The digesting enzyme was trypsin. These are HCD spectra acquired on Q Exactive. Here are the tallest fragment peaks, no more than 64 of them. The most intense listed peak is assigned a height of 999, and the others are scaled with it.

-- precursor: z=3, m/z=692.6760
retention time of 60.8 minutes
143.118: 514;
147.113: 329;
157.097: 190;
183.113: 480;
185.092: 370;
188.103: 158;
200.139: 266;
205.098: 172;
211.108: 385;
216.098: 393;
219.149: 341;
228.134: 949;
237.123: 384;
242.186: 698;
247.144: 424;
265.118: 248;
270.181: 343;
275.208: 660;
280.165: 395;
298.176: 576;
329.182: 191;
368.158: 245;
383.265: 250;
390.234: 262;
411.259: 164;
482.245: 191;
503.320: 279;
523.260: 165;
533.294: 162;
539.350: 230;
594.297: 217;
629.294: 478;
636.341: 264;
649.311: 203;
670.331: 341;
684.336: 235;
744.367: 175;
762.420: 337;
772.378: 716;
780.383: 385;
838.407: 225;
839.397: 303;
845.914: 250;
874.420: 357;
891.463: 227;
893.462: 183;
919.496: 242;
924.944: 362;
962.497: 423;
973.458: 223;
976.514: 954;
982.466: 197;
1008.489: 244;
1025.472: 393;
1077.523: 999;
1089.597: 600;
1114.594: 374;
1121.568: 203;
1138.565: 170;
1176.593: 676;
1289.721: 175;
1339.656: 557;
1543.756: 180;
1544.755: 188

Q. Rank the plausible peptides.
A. INTGFGFYVDAEC(+57.02)VLDKK
Confidence: 99%
Next best: none in contention

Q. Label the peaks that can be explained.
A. y1 (147.113) | int(NT-CO) (188.103) | a2 (200.139) | int(GF) (205.098) | b2-NH3 (211.108) | int(NT) (216.098) | b2 (228.134) | y2 (275.208) | b3 (329.182) | int(GFY) (368.158) | y3 (390.234) | y4 (503.320) | y11++ (670.331) | y6 (762.420) | y13++ (772.378) | y14++ (845.914) | y15++ (874.420) | y7 (891.463) | y16++ (924.944) | y8 (962.497) | y17-NH3++ (973.458) | b9-NH3 (982.466) | y9 (1077.523) | y10 (1176.593) | y11 (1339.656) | y13 (1543.756) | y13 isotope (1544.755)

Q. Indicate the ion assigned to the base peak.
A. You are looking at y9 at m/z 1077.523, which corresponds to the last 9 residues (DAECVLDKK), charge 1+.

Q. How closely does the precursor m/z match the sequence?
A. Error in ppm: +1.3 (calculated m/z 692.6751).

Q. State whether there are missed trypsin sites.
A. missed=1; after K17.

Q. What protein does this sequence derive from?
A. RAP domain-containing protein (PSYICH_LOCUS3204, A0A9P0G4P3), residues 447 to 464.